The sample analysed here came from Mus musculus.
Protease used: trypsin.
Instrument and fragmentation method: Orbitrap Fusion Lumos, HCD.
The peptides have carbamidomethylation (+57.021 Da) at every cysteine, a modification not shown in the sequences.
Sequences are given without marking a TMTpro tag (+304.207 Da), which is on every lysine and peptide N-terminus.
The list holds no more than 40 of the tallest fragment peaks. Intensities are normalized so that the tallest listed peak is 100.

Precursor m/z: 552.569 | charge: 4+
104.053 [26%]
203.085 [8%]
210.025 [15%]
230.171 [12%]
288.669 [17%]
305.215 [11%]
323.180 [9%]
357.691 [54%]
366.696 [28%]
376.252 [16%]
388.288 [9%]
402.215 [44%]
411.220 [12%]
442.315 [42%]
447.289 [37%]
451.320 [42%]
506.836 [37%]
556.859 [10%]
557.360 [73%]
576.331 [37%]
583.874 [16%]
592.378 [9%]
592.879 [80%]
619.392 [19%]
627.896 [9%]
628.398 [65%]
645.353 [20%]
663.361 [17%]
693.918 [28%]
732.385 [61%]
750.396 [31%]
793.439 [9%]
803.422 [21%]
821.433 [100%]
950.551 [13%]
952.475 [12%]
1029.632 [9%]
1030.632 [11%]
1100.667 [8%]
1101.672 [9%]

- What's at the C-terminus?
  K (lysine).

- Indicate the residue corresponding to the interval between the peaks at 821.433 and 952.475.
  Taking the difference yields 131.042, in agreement with methionine (M), residue mass 131.040.

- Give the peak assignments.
  821.433 [b6] | 592.879 [y5(2+)] | 557.360 [y4(2+)] | 628.398 [y6(2+)] | 732.385 [b5-H2O] | 451.320 [y1] | 442.315 [y2(2+)] | 447.289 [b2] | 506.836 [y3(2+)] | 576.331 [b3] | 750.396 [b5] | 693.918 [y7(2+)] | 104.053 [Imm-M] | 803.422 [b6-H2O] | 645.353 [b4-H2O] | 619.392 [y6-H2O(2+)] | 663.361 [b4] | 376.252 [b1] | 583.874 [y5-H2O(2+)] | 952.475 [b7] | 305.215 [tag ion] | 793.439 [a6] | 203.085 [int AM]

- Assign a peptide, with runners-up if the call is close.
  AAESSAMAATEKK
Probability: 99%

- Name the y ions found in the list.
  y1, y2, y3, y4, y5, y6 and y7.

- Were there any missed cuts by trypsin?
  Uncut after K12; total 1.

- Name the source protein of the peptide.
  NADH dehydrogenase [ubiquinone] 1 alpha subcomplex subunit 7 (Ndufa7, Q9Z1P6), residues 81 to 93.

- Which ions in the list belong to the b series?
  b1, b2, b3, b4, b5, b6 and b7.